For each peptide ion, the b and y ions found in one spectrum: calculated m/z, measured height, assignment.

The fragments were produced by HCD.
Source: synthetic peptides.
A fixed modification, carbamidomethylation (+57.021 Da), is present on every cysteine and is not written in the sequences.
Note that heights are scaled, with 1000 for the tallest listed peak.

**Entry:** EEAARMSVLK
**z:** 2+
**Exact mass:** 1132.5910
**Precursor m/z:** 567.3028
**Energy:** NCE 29
│ Peak m/z │ relative abundance │ Ion │
│ 147.11 │ 650 │ y1 │
│ 259.09 │ 90 │ b2 │
│ 260.20 │ 400 │ y2 │
│ 359.27 │ 20 │ y3 │
│ 388.17 │ 20 │ b7^2 │
│ 437.71 │ 50 │ b8^2 │
│ 438.26 │ 300 │ y8^2 │
│ 446.30 │ 40 │ y4 │
│ 502.78 │ 230 │ y9^2 │
│ 557.27 │ 30 │ b5 │
│ 577.34 │ 50 │ y5 │
│ 688.31 │ 20 │ b6 │
│ 733.44 │ 30 │ y6 │
│ 775.34 │ 130 │ b7 │
│ 804.48 │ 60 │ y7 │
│ 874.41 │ 990 │ b8 │
│ 987.49 │ 1000 │ b9 │

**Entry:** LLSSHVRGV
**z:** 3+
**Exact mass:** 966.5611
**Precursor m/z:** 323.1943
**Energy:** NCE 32
│ Peak m/z │ relative abundance │ Ion │
│ 118.09 │ 60 │ y1 │
│ 284.17 │ 1000 │ y5^2 │
│ 319.19 │ 50 │ b6^2 │
│ 327.69 │ 430 │ y6^2 │
│ 331.21 │ 390 │ y3 │
│ 371.20 │ 390 │ y7^2 │
│ 427.75 │ 50 │ y8^2 │
│ 430.28 │ 940 │ y4 │
│ 567.34 │ 530 │ y5 │
│ 654.37 │ 450 │ y6 │
│ 741.40 │ 600 │ y7 │

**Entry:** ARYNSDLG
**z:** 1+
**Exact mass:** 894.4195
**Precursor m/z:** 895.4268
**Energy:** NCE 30
│ Peak m/z │ relative abundance │ Ion │
│ 228.15 │ 90 │ b2 │
│ 505.25 │ 40 │ b4 │
│ 592.28 │ 30 │ b5 │
│ 668.29 │ 30 │ y6 │
│ 707.31 │ 1000 │ b6 │
│ 820.39 │ 70 │ b7 │

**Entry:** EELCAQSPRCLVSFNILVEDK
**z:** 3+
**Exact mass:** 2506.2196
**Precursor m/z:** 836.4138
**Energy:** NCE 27
│ Peak m/z │ relative abundance │ Ion │
│ 147.11 │ 70 │ y1 │
│ 259.09 │ 540 │ b2 │
│ 262.14 │ 160 │ y2 │
│ 372.18 │ 80 │ b3 │
│ 391.18 │ 190 │ y3 │
│ 489.27 │ 30 │ y8^2 │
│ 490.25 │ 210 │ y4 │
│ 532.21 │ 40 │ b4 │
│ 603.24 │ 20 │ b5 │
│ 603.33 │ 250 │ y5 │
│ 616.26 │ 20 │ b10^2 │
│ 672.81 │ 20 │ b11^2 │
│ 716.42 │ 80 │ y6 │
│ 722.34 │ 30 │ b12^2 │
│ 731.30 │ 20 │ b6 │
│ 796.93 │ 20 │ y13^2 │
│ 818.33 │ 20 │ b7 │
│ 830.46 │ 150 │ y7 │
│ 845.45 │ 500 │ y14^2 │
│ 888.97 │ 770 │ y15^2 │
│ 953.00 │ 600 │ y16^2 │
│ 977.53 │ 90 │ y8 │
│ 988.52 │ 950 │ y17^2 │
│ 1064.56 │ 470 │ y9 │
│ 1068.53 │ 1000 │ y18^2 │
│ 1125.07 │ 520 │ y19^2 │
│ 1163.63 │ 170 │ y10 │
│ 1189.60 │ 20 │ y20^2 │
│ 1276.71 │ 30 │ y11 │
│ 1344.60 │ 30 │ b11 │

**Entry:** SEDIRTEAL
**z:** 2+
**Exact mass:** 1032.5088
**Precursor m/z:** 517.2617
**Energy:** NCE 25
│ Peak m/z │ relative abundance │ Ion │
│ 132.10 │ 300 │ y1 │
│ 203.14 │ 260 │ y2 │
│ 217.08 │ 540 │ b2 │
│ 332.11 │ 210 │ b3 │
│ 416.20 │ 110 │ b7^2 │
│ 433.23 │ 20 │ y4 │
│ 445.19 │ 20 │ b4 │
│ 451.71 │ 200 │ b8^2 │
│ 473.75 │ 20 │ y8^2 │
│ 589.33 │ 220 │ y5 │
│ 601.29 │ 80 │ b5 │
│ 702.41 │ 170 │ y6 │
│ 817.44 │ 1000 │ y7 │
│ 831.38 │ 360 │ b7 │
│ 902.42 │ 460 │ b8 │
│ 946.48 │ 20 │ y8 │

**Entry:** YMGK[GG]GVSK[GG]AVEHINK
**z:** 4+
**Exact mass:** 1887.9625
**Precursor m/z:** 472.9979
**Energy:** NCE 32
│ Peak m/z │ relative abundance │ Ion │
│ 147.11 │ 730 │ y1 │
│ 214.12 │ 120 │ y5^3 │
│ 256.15 │ 140 │ y4^2 │
│ 261.16 │ 980 │ y2 │
│ 295.11 │ 220 │ b2 │
│ 370.21 │ 140 │ y6^2 │
│ 374.24 │ 230 │ y3 │
│ 511.30 │ 440 │ y4 │
│ 513.29 │ 690 │ y12^3 │
│ 526.80 │ 210 │ y8^2 │
│ 532.29 │ 300 │ y13^3 │
│ 570.31 │ 710 │ y9^2 │
│ 575.97 │ 130 │ y14^3 │
│ 619.85 │ 250 │ y10^2 │
│ 640.34 │ 650 │ y5 │
│ 648.36 │ 1000 │ y11^2 │
│ 739.41 │ 520 │ y6 │
│ 769.43 │ 240 │ y12^2 │
│ 797.94 │ 150 │ y13^2 │
│ 810.45 │ 780 │ y7 │
│ 1139.62 │ 120 │ y9 │